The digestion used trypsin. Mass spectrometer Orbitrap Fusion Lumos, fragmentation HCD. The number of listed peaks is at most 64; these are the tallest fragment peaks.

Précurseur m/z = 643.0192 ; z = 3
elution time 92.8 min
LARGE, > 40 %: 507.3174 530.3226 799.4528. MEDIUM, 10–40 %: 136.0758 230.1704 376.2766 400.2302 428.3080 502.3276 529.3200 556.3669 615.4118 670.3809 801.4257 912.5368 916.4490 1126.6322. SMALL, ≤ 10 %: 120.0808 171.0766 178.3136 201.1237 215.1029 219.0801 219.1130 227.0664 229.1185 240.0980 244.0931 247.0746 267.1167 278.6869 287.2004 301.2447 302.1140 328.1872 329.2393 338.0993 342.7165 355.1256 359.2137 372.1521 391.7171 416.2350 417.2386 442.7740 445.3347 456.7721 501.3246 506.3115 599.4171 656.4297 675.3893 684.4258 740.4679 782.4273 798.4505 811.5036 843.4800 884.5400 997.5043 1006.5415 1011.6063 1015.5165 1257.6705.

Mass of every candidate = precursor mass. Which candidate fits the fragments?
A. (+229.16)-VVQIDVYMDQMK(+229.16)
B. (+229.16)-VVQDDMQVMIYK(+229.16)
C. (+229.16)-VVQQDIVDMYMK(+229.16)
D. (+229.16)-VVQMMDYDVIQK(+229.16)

Option C.

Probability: 99%
Annotated peaks:
136.0758 imm(Y)
201.1237 internal-DI-CO
215.1029 internal-VD
219.0801 internal-DM-CO
229.1185 internal-DI
230.1704 whole tag
244.0931 internal-QD
247.0746 internal-DM
301.2447 a1
328.1872 internal-DIV
329.2393 b1
372.1521 internal-QQD
376.2766 y1
428.3080 b2
507.3174 y2
556.3669 b3
656.4297 a4
670.3809 y3
684.4258 b4
782.4273 b5-NH3
799.4528 b5
801.4257 y4
884.5400 a6
912.5368 b6
916.4490 y5
997.5043 y6-H2O
1011.6063 b7
1015.5165 y6
1126.6322 b8
1257.6705 b9